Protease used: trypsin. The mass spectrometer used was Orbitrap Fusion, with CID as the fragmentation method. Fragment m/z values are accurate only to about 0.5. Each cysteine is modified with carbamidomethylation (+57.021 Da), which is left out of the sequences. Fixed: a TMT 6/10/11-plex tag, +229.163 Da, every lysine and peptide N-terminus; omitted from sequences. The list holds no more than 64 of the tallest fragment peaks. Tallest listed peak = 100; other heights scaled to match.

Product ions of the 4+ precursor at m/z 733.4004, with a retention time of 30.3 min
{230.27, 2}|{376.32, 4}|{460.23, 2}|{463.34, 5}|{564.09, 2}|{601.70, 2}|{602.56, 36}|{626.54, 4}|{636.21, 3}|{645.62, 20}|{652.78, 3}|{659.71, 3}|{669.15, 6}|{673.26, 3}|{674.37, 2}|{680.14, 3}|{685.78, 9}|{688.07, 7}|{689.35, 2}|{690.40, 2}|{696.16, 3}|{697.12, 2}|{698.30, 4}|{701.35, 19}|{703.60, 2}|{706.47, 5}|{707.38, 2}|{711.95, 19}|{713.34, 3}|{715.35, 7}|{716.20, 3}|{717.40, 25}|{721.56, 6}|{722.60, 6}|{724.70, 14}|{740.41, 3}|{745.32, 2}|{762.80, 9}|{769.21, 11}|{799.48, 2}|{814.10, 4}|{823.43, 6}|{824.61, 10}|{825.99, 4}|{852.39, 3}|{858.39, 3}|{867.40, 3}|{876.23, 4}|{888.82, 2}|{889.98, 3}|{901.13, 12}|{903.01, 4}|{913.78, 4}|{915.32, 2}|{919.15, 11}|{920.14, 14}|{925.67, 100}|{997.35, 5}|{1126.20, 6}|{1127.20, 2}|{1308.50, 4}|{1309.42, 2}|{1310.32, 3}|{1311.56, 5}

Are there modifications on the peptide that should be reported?
No modification to report.

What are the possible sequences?
  TEGETEVKKDEAGENYSK (99%)

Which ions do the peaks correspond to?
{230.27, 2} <?>|{376.32, 4} <y1>|{460.23, 2} <b2>|{463.34, 5} <?>|{564.09, 2} <?>|{601.70, 2} <?>|{602.56, 36} <b10(3+)>|{626.54, 4} <?>|{636.21, 3} <?>|{645.62, 20} <b11(3+)>|{652.78, 3} <?>|{659.71, 3} <?>|{669.15, 6} <?>|{673.26, 3} <?>|{674.37, 2} <?>|{680.14, 3} <?>|{685.78, 9} <y12(3+)>|{688.07, 7} <?>|{689.35, 2} <?>|{690.40, 2} <?>|{696.16, 3} <?>|{697.12, 2} <?>|{698.30, 4} <?>|{701.35, 19} <?>|{703.60, 2} <?>|{706.47, 5} <?>|{707.38, 2} <?>|{711.95, 19} <?>|{713.34, 3} <?>|{715.35, 7} <?>|{716.20, 3} <?>|{717.40, 25} <?>|{721.56, 6} <?>|{722.60, 6} <?>|{724.70, 14} <?>|{740.41, 3} <y4>|{745.32, 2} <?>|{762.80, 9} <?>|{769.21, 11} <b15(3+)>|{799.48, 2} <?>|{814.10, 4} <?>|{823.43, 6} <?>|{824.61, 10} <y16(3+)>|{825.99, 4} <?>|{852.39, 3} <?>|{858.39, 3} <?>|{867.40, 3} <?>|{876.23, 4} <b6>|{888.82, 2} <?>|{889.98, 3} <?>|{901.13, 12} <?>|{903.01, 4} <b10(2+)>|{913.78, 4} <?>|{915.32, 2} <?>|{919.15, 11} <?>|{920.14, 14} <?>|{925.67, 100} <?>|{997.35, 5} <y7>|{1126.20, 6} <?>|{1127.20, 2} <?>|{1308.50, 4} <?>|{1309.42, 2} <?>|{1310.32, 3} <?>|{1311.56, 5} <?>

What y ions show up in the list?
y1, y4, y7, y12 and y16.

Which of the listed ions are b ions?
b2, b6, b10, b11 and b15.

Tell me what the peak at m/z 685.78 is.
m/z 685.78 is due to y12(3+), that is, the last 12 residues (VKKDEAGENYSK), charge 3+.